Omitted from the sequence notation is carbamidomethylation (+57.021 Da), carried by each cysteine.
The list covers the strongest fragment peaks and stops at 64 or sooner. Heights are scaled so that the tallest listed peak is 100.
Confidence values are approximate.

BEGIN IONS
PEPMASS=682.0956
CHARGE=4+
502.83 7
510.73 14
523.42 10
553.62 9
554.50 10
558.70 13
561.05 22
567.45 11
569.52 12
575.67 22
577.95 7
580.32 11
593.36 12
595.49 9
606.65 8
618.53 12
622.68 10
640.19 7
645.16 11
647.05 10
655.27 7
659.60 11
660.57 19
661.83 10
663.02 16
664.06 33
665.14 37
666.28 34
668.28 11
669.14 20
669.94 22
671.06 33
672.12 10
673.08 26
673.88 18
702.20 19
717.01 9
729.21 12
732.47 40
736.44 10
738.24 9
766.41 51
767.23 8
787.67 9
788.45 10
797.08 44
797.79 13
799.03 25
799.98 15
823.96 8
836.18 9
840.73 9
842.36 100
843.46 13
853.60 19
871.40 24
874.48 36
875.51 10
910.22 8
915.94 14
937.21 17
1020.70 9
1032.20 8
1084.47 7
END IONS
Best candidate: NSEVIHVQLLEGAGHLPQEDWPEK - 0.98
PTMs: none | Calculated monoisotopic mass: 2724.3507 Da | Share of listed intensity explained: 29% | Bonds covered: 9 of 23 | Protein match: AB hydrolase-1 domain-containing protein (KP509_31G023700, A0A8T2QWJ7) | Location: 340-363 | Neutral mass: 2724.353 Da
Explained peaks:
- 510.73: b9++
- 567.45: b10++
- 640.19: y10++
- 660.57: b12++
- 732.47: y13++
- 766.41: y20+++
- 797.08: y14++
- 842.36: y22+++
- 853.60: y15++
- 910.22: y16++
- 1084.47: b20++

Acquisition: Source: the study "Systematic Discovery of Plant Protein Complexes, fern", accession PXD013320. Derived from Ceratopteris richardii. Recorded for this sample: run type: fraction series; material: frond extract; extract: native extract, size exclusion chromatography. Proteins were subjected to digestion with trypsin. Spectrometer: Orbitrap Fusion. The fragment scans are low resolution (about ±0.5 m/z).